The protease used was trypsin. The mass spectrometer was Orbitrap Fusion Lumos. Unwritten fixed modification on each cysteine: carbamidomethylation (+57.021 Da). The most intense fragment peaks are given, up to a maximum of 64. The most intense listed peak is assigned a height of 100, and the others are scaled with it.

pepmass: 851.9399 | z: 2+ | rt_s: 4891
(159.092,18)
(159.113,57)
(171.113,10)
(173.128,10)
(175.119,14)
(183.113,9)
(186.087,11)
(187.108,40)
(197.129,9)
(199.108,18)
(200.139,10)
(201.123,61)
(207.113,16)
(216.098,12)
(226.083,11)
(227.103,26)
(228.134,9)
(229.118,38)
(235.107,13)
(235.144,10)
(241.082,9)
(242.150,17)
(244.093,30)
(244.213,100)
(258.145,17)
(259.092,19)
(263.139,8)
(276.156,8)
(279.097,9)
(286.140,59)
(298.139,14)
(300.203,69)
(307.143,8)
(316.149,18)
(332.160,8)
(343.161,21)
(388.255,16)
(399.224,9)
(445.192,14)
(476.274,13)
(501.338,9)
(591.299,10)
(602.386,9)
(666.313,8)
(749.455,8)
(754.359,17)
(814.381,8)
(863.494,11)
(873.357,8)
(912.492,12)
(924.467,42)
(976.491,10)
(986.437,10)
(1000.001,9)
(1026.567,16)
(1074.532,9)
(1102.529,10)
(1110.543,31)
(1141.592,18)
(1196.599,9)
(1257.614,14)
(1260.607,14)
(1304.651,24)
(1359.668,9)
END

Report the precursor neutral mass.
Computed: 1701.865 Da. Method: (m/z − 1.00728) × 2.

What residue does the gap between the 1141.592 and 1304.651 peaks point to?
They sit 163.059 apart, and that matches tyrosine (Y) (residue mass 163.063).

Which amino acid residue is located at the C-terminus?
The residue is lysine (K).

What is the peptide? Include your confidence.
1. DIGLYDYNFTILQK (0.99)

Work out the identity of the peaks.
| m/z | ion |
|---|---|
| 201.123 | a_2 |
| 286.140 | b_3 |
| 229.118 | b_2 |
| 1304.651 | y_10 |
| 1141.592 | y_9 |
| 258.145 | a_3 |
| 388.255 | y_3 |
| 1026.567 | y_8 |
| 863.494 | y_7 |
| 602.386 | y_5 |
| 399.224 | b_4 |
| 501.338 | y_4 |
| 749.455 | y_6 |